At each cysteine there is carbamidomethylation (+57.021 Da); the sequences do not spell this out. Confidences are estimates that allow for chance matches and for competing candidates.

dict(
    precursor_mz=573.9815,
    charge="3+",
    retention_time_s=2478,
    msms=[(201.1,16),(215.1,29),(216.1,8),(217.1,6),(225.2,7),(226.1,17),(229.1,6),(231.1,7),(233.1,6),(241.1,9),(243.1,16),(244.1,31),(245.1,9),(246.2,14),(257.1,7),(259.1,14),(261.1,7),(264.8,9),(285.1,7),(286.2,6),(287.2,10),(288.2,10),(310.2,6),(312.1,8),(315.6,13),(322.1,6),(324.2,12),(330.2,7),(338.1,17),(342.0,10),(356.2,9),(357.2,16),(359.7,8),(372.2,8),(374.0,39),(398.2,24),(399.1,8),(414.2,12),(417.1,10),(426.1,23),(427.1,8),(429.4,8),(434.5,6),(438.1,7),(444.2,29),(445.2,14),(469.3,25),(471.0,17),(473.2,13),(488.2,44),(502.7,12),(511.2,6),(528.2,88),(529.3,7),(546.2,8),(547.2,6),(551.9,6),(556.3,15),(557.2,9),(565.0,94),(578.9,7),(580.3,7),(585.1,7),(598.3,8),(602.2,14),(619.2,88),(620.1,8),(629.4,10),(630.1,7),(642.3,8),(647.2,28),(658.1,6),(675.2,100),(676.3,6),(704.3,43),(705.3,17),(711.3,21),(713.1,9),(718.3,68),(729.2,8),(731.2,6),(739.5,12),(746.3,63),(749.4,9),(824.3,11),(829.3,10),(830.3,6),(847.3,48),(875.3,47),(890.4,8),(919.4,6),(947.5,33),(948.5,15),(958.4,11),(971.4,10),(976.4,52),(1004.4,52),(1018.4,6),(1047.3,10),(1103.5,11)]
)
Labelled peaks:
244.1: y2 +PK
372.2: y3 +K
469.3: y4 +P
598.3: y5 +E
356.2: y6++ +I
824.3: y7 +L
971.4: y8 +F
578.9: y10++ +GQ
629.4: y11++ +T
739.5: y13++ +GY
243.1: b2 +EI
749.4: b7
675.2: b12++
580.3: y5-H2O
225.2: b2-H2O
546.2: b5-H2O
215.1: a2
711.3: y6 or y12++
Likeliest peptide: EIGYTGQFLIEPKPK, 90%
Calculated mass: 1718.9243 Da | Cleavages seen: 10 of 14 | Precursor neutral mass: 1718.923 Da | Residues whose order the peaks leave open: E1-I2, G3-Y4, G6-Q7, P14-K15

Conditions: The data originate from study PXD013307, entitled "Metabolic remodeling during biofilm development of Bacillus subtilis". The analysed material came from Bacillus subtilis subsp. subtilis NCIB 3610 = ATCC 6051 = DSM 10. Sample conditions: strain: NCIB 3610; material: pellicle biofilm cells; time: 32 h. Protein cleavage by trypsin. These are HCD spectra. Fragment masses are of low resolution, good to about 0.5 m/z.